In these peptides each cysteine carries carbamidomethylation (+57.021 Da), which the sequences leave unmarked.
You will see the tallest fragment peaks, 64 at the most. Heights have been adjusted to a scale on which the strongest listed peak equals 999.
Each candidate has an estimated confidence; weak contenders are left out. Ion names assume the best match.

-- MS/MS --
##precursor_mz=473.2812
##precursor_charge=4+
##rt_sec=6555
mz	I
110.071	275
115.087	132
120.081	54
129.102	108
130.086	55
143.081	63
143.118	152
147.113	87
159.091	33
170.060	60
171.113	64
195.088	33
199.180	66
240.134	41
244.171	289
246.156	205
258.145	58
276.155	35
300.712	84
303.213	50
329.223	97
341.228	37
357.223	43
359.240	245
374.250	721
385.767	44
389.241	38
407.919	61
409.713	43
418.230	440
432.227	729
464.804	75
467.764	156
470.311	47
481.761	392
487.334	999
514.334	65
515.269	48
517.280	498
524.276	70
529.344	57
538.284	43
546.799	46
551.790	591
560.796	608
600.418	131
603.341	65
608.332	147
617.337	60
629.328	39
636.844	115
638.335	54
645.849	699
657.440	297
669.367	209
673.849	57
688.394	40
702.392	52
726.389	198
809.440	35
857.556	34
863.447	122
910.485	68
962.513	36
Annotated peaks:
147.11 y1 +K
303.21 y2 +R
374.25 y3 +A
487.33 y4 +L
244.17 y4^2
600.42 y5 +L
300.71 y5^2
657.44 y6 +G
329.22 y6^2
385.77 y7^2 +L
857.56 y8 +S
464.80 y9^2 +A
514.33 y10^2 +V
407.92 y12^3 +GH
171.11 b2 +GI
669.37 b6
726.39 b7 +G
863.45 b8 +H
432.23 b8^2
962.51 b9 +V
481.76 b9^2
517.28 b10^2 +A
560.80 b11^2 +S
617.34 b12^2 +L
645.85 b13^2 +G
702.39 b14^2 +L
129.10 y1-18
130.09 y1-17
357.22 y3-17
470.31 y4-17
551.79 b11-18^2
608.33 b12-18^2
636.84 b13-18^2
143.12 a2
195.09 internal GH
240.13 internal VAS-18
258.15 internal VAS
341.23 internal LAR
110.07 immonium H
Suggested sequence: GIRLNDGHVASLGLLARK (99%)
Calculated monoisotopic mass: 1889.0959 Da
Error: -0.1 ppm
Explained intensity: 79%
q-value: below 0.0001
Measured neutral mass: 1889.096 Da

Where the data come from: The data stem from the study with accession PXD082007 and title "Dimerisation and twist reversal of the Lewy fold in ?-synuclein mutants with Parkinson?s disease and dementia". Origin (species): Homo sapiens. Experimental condition: material: brain; extract: sarkosyl-insoluble fraction; clinical group: Parkinson's disease; method: label-free LC-MS/MS, Q Exactive Plus. The digestion used trypsin. Fragmentation mode: HCD.